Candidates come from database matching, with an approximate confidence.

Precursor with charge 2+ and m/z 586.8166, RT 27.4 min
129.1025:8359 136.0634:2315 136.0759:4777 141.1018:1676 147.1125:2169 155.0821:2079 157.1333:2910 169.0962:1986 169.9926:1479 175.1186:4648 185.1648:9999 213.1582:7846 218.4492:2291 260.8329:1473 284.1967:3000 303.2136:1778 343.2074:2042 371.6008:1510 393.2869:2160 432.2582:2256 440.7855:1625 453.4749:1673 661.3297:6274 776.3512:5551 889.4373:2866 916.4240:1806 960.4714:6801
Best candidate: VIAIDGGDEKR
Confidence in the match: very strong, 99%
Modified residues: none
Theoretical neutral mass: 1171.6197 Da
Mass error: -0.9 ppm
Matched intensity: 55%
Precursor neutral mass: 1171.619 Da
Ions assigned:
y1	175.1186
y2	303.2136
y3	432.2582
y6	661.3297
y7	776.3512
y8	889.4373
y9	960.4714
b2	213.1582
b3	284.1967
a2	185.1648

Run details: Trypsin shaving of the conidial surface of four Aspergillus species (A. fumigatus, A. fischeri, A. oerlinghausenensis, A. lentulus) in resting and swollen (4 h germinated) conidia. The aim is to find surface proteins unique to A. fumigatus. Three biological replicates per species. Experimental condition: material: conidial surface peptides (trypsin shaving); medium: potato dextrose agar. Enzyme: trypsin. The instrument was Q Exactive HF.